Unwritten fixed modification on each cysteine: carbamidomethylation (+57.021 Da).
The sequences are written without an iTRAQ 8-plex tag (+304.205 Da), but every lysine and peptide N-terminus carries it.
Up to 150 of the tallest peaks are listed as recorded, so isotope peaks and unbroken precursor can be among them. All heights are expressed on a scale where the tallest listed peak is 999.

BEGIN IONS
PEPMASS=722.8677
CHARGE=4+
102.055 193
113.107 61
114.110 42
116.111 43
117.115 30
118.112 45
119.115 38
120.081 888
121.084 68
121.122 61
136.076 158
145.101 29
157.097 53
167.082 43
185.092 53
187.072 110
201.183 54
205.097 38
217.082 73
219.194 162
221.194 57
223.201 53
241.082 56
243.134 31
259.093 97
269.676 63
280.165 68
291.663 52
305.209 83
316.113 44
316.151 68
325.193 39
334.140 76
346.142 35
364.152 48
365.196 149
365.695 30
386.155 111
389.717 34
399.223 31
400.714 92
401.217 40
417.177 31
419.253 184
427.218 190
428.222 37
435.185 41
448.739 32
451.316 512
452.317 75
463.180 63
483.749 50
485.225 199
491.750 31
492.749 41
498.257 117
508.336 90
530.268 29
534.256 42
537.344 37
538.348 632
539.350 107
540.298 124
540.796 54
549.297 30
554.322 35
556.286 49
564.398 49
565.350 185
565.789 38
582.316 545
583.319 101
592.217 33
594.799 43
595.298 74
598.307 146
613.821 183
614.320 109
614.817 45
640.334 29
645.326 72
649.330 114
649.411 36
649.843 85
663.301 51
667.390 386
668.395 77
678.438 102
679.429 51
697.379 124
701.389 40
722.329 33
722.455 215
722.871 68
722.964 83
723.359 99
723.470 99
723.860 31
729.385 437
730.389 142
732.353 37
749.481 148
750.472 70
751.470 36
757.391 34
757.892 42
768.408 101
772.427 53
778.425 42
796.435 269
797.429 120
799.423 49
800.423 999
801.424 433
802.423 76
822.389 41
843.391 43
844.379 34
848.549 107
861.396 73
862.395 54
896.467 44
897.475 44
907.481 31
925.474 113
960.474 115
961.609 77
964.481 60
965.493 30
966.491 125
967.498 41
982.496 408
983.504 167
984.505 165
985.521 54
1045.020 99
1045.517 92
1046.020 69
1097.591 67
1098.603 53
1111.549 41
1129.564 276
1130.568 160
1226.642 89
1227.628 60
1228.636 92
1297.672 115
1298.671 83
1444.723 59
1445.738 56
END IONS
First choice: NYFAPSLEAFSEVFGEEESK [99%]
Mods: only the fixed ones
Molecular formula: C118[13C]14H194N28[15N]2O42
Calculated monoisotopic mass: 2887.4377 Da
Error: +1.4 ppm
Backbone bonds with an ion: 17 of 19
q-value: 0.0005
Protein: Uncharacterized protein (PHATRDRAFT_31620, B7FNV7)
Position in protein: 94-113
Species: Phaeodactylum tricornutum
Measured neutral mass: 2887.442 Da
Fragment assignments:
y1: 451.316
y2: 538.348
y2^2+: 269.676
y3: 667.390
y4: 796.435
y5: 925.474
y6: 982.496
y6^2+: 491.750
y7: 1129.564
y8: 1228.636
y16^2+: 1045.020
b1: 419.253
b2: 582.316
b3: 729.385
b4: 800.423
b5: 897.475
b7: 1097.591
b8: 1226.642
b9: 1297.672
b10: 1444.723
y3-H2O^2+: 325.193
y4-H2O: 778.425
y4-H2O^2+: 389.717
y6-H2O: 964.481
y7-H2O: 1111.549
y7-H2O^2+: 556.286
b6-H2O: 966.491
a2: 554.322
a3: 701.389
a4: 772.427
int. PS-CO: 157.097
int. PS-H2O: 167.082
int. PS: 185.092
int. GE: 187.072
int. FG: 205.097
int. SE: 217.082
int. EE-H2O: 241.082
int. LE: 243.134
int. EE: 259.093
int. GEE: 316.113
int. SEV: 316.151
int. FGE: 334.140
int. FSE: 364.152
int. PSLE: 427.218
int. EAFS: 435.185
int. FGEE: 463.180
int. PSLEA: 498.257
int. PSLEAF: 645.326
imm. E: 102.055
imm. Y: 136.076
intact tag: 305.209
reporter: 113.107
reporter: 114.110
reporter: 116.111
reporter: 117.115
reporter: 118.112
reporter: 119.115
reporter: 121.122
int. PSLE iso1: 428.222
y1 iso1: 452.317
y2 iso1: 539.350
b2 iso1: 583.319
y3 iso1: 668.395
b3 iso1: 730.389
b4 iso1: 801.424
b4 iso2: 802.423
y6-H2O iso1: 965.493
b6-H2O iso1: 967.498
y6 iso1: 983.504
y6 iso2: 984.505
y16^2+ iso1: 1045.517
y16^2+ iso2: 1046.020
b7 iso1: 1098.603
y7 iso1: 1130.568
b9 iso1: 1298.671
b10 iso1: 1445.738

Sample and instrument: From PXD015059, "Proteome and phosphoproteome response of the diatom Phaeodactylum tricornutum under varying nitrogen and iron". Organism: Phaeodactylum tricornutum. Sample details: material: cells. enzyme=trypsin. Spectra were acquired on LTQ Orbitrap Velos.